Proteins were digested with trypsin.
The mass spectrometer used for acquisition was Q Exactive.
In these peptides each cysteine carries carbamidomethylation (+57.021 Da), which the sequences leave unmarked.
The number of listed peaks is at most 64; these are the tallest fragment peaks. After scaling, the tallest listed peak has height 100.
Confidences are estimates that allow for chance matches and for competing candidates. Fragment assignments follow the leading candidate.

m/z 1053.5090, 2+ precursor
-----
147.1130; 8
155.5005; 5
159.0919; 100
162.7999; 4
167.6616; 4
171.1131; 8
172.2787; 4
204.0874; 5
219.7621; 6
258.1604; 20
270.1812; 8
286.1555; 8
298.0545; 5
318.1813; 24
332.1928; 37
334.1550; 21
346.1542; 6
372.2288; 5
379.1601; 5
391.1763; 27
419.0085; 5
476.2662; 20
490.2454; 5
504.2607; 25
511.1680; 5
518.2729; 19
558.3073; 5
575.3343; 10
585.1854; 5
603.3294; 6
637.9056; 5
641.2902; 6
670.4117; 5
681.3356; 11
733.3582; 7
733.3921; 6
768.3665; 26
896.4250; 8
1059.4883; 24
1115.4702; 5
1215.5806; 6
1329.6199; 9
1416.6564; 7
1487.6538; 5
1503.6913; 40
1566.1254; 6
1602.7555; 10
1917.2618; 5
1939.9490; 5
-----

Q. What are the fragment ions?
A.
147.1130 y_1 +K
332.1928 y_4 +GGA
518.2729 y_5 +W
681.3356 y_6 +Y
768.3665 y_7 +S
896.4250 y_8 +Q
1059.4883 y_9 +Y
1215.5806 y_11 +GV
1329.6199 y_12 +N
1416.6564 y_13 +S
1503.6913 y_14 +S
1602.7555 y_15 +V
171.1131 b_2 +LG
318.1813 b_3 +F
504.2607 b_4 +W
603.3294 b_5 +V
476.2662 a_4
575.3343 a_5
258.1604 internal WV-CO
286.1555 internal WV
334.1550 internal FW
379.1601 internal YQS
391.1763 internal GFW
490.2454 internal GFWV
159.0919 imm. W

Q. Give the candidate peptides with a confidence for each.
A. LGFWVSSNGVYQSYWGGAK
Estimated confidence: 99%

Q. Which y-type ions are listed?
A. y1, y4, y5, y6, y7, y8, y9, y11, y12, y13, y14 and y15.

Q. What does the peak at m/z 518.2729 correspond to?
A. The peak at m/z 518.2729 is the ion y_5, which here means the last 5 residues (WGGAK), charge 1+.